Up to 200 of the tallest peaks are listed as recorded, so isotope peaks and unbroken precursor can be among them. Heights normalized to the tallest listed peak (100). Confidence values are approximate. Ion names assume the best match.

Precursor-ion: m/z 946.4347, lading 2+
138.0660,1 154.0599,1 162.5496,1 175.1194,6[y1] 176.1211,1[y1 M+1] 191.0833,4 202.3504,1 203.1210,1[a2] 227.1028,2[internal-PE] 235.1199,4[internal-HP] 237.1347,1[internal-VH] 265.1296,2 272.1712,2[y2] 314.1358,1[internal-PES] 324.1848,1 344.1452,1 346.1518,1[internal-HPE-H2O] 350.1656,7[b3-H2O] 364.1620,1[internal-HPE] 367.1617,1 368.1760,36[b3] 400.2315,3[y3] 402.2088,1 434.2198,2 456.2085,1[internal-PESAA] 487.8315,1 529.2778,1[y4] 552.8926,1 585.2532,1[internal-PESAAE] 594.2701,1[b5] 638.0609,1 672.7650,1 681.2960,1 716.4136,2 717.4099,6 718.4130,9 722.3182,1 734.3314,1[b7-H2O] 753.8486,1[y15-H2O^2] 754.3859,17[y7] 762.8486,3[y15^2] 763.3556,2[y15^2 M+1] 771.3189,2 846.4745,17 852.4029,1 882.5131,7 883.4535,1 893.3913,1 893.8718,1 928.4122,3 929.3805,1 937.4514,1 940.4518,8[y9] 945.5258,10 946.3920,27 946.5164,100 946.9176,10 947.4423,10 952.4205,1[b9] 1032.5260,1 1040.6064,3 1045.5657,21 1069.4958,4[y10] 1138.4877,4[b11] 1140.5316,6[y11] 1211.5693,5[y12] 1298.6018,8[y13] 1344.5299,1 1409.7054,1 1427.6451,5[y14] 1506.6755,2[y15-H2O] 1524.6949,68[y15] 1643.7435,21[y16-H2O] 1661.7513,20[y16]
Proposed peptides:
1. MVHPESAAEGEPGAEQPR	firm, 99%
Modifications: none
Precursor error: +1.0 ppm
Bonds covered: 13 of 17
Protein match: Coenzyme F420 biosynthesis-associated protein (SRIMR7_17320, A0ABY3Z0T5)
Protein positions: 58-75
Observed mass: 1890.855 Da

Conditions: Origin (species): Streptomyces rimosus subsp. rimosus. Digested with trypsin. Spectra from Q Exactive HF. Peaks come from MaxQuant's processed lists, in which most multiply charged fragments are given as 1+.